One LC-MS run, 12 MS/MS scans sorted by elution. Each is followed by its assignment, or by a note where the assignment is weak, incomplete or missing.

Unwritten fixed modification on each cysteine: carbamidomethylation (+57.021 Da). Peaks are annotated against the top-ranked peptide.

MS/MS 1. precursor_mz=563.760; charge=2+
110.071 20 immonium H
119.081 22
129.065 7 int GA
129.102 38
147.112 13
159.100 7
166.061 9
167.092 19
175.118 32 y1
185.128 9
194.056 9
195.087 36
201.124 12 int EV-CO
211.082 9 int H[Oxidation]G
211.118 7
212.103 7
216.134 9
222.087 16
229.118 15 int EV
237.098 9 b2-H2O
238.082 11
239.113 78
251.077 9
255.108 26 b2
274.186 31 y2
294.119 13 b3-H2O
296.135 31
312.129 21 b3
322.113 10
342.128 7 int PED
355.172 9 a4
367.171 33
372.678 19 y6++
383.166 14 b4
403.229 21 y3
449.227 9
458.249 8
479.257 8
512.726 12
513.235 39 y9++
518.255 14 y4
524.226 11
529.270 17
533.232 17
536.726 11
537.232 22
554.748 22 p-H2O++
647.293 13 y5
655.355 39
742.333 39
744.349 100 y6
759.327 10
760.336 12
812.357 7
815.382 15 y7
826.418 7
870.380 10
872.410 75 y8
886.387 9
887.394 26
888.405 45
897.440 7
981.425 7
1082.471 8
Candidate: TH[Oxidation]GAPEDEVR - more likely than not

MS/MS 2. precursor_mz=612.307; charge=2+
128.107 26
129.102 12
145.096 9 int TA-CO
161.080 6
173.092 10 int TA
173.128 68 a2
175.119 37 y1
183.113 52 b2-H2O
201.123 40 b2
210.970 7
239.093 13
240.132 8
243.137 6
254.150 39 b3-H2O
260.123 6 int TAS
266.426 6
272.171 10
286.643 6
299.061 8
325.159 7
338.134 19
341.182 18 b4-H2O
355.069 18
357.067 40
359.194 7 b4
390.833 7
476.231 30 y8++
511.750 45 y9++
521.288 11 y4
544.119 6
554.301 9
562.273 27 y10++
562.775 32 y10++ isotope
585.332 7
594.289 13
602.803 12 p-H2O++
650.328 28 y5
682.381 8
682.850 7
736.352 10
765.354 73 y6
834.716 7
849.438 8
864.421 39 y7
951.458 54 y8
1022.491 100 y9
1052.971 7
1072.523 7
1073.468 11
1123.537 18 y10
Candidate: VTASVDESMKR selected as M+1 - almost certain
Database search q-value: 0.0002

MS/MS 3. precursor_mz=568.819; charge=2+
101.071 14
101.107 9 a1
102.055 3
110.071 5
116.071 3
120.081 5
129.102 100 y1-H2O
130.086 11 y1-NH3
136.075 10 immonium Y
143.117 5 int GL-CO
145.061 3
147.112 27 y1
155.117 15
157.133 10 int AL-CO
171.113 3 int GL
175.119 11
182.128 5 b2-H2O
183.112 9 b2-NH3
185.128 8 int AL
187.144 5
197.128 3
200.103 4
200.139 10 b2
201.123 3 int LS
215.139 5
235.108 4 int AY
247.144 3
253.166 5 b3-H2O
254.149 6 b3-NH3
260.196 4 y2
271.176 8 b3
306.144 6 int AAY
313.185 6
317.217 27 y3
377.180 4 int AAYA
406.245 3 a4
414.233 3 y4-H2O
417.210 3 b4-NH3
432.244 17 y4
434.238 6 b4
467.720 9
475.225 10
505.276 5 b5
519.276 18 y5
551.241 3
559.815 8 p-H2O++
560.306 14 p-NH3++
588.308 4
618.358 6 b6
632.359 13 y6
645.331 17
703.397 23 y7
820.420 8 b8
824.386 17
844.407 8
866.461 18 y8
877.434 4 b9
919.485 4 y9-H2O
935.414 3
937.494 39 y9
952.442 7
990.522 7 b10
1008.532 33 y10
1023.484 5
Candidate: KAAYALSN[Deamidated]GLK - almost certain
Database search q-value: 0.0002

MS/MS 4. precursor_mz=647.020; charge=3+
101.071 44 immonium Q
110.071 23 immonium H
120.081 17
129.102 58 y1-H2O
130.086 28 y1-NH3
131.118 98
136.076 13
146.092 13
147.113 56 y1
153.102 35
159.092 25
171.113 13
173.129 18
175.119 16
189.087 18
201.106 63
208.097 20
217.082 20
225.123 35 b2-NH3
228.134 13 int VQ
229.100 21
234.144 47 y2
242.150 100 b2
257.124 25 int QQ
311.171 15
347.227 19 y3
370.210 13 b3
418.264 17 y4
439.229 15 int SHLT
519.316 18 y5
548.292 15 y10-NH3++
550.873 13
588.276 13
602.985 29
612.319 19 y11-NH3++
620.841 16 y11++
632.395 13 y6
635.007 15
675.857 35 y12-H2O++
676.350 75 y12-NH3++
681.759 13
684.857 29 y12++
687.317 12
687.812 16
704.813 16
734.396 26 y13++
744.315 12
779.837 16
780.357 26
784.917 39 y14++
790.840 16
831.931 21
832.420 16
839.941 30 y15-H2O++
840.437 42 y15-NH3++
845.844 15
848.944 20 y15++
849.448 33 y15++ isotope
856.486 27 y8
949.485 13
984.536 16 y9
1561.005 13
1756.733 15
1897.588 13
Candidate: LQQTVQQQQSHLTALSK selected as M+1 - almost certain
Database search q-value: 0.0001

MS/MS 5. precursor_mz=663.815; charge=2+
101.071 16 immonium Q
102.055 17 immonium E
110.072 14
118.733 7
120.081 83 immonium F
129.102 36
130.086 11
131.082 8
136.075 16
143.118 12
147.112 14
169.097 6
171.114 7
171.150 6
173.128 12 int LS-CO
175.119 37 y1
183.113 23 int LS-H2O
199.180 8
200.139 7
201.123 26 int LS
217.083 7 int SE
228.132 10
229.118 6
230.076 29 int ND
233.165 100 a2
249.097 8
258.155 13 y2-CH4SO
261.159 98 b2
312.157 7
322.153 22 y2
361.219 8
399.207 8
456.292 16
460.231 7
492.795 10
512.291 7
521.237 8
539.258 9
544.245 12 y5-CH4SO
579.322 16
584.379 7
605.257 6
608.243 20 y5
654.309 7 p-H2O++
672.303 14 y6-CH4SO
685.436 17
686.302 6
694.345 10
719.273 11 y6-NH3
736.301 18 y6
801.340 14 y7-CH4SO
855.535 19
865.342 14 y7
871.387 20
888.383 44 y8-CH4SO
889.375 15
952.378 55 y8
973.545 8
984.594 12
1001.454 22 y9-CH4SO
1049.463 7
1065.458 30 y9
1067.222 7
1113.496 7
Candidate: FLLSEQGNDM[Oxidation]R selected as M+1 - almost certain
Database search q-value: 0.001
From protein: Glycosyltransferase (AXG93_1403s1010, A0A176VGQ3)

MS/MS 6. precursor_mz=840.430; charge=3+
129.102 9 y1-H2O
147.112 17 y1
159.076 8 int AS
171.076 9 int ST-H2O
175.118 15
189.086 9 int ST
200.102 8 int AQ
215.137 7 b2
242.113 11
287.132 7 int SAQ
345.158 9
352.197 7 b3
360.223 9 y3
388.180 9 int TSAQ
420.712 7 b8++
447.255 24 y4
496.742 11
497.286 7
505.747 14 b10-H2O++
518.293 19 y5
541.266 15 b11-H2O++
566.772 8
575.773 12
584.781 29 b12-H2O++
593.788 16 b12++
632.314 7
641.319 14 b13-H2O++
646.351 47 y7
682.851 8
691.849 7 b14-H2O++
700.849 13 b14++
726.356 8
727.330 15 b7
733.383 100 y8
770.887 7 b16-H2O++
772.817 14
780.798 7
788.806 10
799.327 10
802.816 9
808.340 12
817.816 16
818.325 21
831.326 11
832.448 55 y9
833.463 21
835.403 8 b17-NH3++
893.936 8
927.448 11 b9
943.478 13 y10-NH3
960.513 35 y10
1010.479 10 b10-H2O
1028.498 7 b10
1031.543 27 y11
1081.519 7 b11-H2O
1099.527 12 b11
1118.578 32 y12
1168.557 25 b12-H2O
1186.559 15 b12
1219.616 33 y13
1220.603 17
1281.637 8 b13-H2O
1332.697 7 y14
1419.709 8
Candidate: LTHSSSNLSTASLTSAQVSGAASNVK selected as M+1 - almost certain
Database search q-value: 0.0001

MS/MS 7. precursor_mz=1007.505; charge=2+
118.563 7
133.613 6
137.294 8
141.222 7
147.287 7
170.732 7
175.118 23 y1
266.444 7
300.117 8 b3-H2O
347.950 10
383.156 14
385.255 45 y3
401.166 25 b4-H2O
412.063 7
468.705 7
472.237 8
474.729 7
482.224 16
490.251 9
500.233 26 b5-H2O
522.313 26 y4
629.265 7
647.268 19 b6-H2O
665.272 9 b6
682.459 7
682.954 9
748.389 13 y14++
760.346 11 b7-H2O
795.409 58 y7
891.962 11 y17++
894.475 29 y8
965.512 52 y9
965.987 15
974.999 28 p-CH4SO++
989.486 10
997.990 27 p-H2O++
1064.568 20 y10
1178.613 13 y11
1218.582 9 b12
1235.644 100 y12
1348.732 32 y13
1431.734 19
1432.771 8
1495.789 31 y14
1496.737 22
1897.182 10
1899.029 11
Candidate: ETSTVM[Oxidation]IGNVAVGSEHPIR selected as M+1 - almost certain
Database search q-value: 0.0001
From protein: 4-hydroxy-3-methylbut-2-en-1-yl diphosphate synthase (ferredoxin), chloroplastic (AXG93_4874s1380, A0A176WGN2)

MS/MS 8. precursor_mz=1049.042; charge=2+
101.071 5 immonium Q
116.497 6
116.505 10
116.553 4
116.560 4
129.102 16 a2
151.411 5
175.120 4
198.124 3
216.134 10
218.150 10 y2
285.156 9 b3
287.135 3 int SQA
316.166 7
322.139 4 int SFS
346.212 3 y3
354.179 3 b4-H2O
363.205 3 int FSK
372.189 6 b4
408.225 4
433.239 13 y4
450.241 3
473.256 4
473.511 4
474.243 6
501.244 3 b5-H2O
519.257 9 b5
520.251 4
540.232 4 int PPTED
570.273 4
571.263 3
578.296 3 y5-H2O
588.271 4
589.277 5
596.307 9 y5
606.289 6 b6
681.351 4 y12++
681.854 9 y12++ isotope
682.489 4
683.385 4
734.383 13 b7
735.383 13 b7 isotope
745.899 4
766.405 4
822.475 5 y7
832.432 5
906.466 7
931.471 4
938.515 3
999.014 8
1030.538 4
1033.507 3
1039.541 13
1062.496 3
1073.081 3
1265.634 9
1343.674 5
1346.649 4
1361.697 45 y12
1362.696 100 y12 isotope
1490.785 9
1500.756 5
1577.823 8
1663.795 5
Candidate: VGQSFSKPPTEDLLYSQAK selected as M+2 - almost certain
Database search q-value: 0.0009
From protein: SAM domain-containing protein (AXG93_223s1130, A0A176W5G7)

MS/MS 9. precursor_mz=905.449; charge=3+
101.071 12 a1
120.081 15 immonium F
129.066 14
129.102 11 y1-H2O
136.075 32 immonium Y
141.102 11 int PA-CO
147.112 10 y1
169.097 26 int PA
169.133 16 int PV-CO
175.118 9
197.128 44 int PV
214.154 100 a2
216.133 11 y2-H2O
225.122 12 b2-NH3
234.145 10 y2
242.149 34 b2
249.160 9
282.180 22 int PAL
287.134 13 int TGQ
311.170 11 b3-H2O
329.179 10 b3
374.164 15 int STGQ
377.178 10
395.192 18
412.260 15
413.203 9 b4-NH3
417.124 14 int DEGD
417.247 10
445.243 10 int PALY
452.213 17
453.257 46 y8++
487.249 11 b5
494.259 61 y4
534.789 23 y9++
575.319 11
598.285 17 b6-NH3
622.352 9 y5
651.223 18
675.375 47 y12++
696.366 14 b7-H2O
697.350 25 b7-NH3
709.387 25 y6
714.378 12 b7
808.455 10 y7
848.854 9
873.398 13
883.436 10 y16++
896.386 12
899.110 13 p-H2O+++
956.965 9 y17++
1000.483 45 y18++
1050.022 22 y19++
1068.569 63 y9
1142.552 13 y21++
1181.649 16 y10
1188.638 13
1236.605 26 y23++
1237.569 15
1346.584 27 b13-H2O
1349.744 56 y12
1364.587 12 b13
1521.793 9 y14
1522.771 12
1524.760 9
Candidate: QISTGQVSFDEGDPALYPVSKPYSK selected as M+1 - almost certain
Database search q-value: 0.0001

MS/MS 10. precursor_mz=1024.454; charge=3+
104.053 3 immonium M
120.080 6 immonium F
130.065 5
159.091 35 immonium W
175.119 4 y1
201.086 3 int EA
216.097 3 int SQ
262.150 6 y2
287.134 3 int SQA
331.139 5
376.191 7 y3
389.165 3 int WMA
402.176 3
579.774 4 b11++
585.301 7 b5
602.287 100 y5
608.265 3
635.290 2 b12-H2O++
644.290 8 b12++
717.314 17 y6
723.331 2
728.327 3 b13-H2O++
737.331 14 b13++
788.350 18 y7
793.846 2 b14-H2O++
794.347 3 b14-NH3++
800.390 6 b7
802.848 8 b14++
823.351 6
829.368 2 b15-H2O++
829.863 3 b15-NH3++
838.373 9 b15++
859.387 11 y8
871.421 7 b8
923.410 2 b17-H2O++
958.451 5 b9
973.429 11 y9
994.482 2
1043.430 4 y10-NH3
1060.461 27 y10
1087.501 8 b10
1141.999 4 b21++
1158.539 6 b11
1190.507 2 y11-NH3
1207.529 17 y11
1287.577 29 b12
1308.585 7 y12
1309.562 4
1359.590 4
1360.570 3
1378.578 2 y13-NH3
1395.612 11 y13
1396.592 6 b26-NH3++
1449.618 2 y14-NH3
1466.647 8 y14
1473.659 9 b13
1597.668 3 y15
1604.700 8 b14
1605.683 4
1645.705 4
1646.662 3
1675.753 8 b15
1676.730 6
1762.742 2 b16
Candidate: DREALSQASEAEWMASTFSNAADPENSR selected as M+1 - almost certain
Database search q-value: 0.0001
From protein: YchJ-like middle NTF2-like domain-containing protein (AXG93_154s2140, A0A176VIF4)

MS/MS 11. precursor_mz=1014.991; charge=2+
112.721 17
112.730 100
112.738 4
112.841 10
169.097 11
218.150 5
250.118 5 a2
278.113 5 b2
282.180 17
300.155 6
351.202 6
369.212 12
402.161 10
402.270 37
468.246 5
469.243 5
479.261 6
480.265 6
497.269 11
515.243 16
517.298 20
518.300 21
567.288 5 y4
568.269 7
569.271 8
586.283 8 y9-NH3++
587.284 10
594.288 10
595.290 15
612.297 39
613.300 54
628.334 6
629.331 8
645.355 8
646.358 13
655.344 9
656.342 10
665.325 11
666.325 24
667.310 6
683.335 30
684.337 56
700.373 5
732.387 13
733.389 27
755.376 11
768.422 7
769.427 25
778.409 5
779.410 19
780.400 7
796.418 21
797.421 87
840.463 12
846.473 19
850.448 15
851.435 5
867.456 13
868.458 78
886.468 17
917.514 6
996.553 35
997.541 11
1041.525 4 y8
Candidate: NYSQFISFPIYTYQEK selected as M+1 - less likely; else VTAPEDSPNTDGISLADAQK - less likely

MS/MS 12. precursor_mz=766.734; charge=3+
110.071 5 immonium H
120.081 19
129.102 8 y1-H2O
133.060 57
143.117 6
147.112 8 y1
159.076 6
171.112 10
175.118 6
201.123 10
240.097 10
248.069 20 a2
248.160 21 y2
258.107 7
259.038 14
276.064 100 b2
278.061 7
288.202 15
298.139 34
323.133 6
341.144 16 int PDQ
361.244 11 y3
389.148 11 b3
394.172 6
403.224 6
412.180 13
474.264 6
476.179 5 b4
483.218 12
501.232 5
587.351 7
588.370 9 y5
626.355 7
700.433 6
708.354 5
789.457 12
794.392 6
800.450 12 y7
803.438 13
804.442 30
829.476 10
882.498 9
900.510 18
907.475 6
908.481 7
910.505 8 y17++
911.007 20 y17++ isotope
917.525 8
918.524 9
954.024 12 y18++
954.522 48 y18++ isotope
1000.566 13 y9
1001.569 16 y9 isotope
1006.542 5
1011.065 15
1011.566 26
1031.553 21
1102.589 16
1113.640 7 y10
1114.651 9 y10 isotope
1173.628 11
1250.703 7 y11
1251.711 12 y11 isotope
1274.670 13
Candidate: DCISGWGGIVHIVTPDQVITK selected as M+3 - almost certain
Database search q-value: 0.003
From protein: Proteasome subunit beta (AXG93_3873s1110, A0A176VJG1)

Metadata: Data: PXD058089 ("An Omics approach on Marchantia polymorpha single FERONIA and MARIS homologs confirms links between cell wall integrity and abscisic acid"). Sample from Marchantia polymorpha. Recorded for this sample: run type: fraction series; material: thallus with rhizoids; pooled conditions: Tak-1, Tak-2, Mpfer-1, Mpmri-1; extract: strong cation exchange fractionation; fraction: SCX fraction 7. The digest was prepared with trypsin. Spectra were acquired by HCD fragmentation; the instrument was Q Exactive Plus.